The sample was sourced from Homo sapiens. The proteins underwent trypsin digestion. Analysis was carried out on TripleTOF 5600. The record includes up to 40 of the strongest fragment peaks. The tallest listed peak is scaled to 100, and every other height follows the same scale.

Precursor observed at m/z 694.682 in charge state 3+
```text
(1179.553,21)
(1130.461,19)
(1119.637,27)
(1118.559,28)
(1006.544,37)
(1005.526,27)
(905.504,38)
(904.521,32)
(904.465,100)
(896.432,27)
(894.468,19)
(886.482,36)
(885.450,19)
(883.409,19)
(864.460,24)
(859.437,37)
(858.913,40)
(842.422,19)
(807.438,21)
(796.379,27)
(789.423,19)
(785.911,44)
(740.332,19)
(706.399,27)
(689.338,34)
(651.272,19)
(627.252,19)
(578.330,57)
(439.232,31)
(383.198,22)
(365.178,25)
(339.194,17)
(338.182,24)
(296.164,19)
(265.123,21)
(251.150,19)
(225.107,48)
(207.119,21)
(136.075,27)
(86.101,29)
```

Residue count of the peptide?
It has 19 residues.

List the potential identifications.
{"[Gln->pyro-Glu]-QLASEDISHITPTQGFNIK": "99%"}

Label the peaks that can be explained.
578.330 y5 | 785.911 y14^2+ | 886.482 y8-18 | 439.232 SHIT internal | 706.399 y6 | 1005.526 y9 | 365.178 b4-18 | 338.182 ISH internal | 383.198 b4 | 807.438 y7 | 627.252 b6 | 740.332 b7 | 885.450 y16-17^2+ | 789.423 y7-18 | 296.164 b3